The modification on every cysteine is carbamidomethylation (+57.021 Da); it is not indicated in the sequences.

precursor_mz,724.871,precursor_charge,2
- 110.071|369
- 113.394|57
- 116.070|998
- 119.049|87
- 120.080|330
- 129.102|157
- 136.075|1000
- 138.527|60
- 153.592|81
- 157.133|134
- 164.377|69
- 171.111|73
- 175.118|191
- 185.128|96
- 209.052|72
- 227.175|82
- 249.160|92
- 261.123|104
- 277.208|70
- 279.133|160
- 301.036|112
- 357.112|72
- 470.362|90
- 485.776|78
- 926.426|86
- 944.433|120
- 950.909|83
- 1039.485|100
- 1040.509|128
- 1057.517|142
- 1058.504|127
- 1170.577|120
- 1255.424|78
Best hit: LAGYDVHSTILYP 90%
Mods: none | Molecular formula: C68H101N15O20 | Monoisotopic mass: 1447.7347 Da | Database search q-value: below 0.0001 | Protein match: Adenine phosphoribosyltransferase (apt, A0A0K2G9E4) | Position in protein: 162-174 | Precursor neutral mass: 1447.727 Da | Order taken from the database: L1-A2, G3-T9
Interpreted peaks:
- 110.071|369 <imm(H)>
- 113.394|57 <?>
- 116.070|998 <y1>
- 119.049|87 <?>
- 120.080|330 <?>
- 129.102|157 <?>
- 136.075|1000 <imm(Y)>
- 138.527|60 <?>
- 153.592|81 <?>
- 157.133|134 <a2>
- 164.377|69 <?>
- 171.111|73 <?>
- 175.118|191 <?>
- 185.128|96 <b2>
- 209.052|72 <?>
- 227.175|82 <int(IL)>
- 249.160|92 <?>
- 261.123|104 <y2-H2O>
- 277.208|70 <?>
- 279.133|160 <y2>
- 301.036|112 <?>
- 357.112|72 <?>
- 470.362|90 <?>
- 485.776|78 <?>
- 926.426|86 <b9-H2O>
- 944.433|120 <b9>
- 950.909|83 <?>
- 1039.485|100 <?>
- 1040.509|128 <?>
- 1057.517|142 <b10>
- 1058.504|127 <?>
- 1170.577|120 <?>
- 1255.424|78 <?>

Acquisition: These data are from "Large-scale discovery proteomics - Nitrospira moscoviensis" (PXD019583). The sample was obtained from Nitrospira moscoviensis. The sample: run type: fraction series; strain: M-1; genome: NZ_CP011801.1; material: cells; medium: NOB mineral salts medium with nitrite; setting: membrane bioreactor, steady state; extract: soluble protein fraction, high pH reversed-phase fractionated; fraction: high pH fraction 8. The protein sample was treated with trypsin for digestion. MS used: Q Exactive.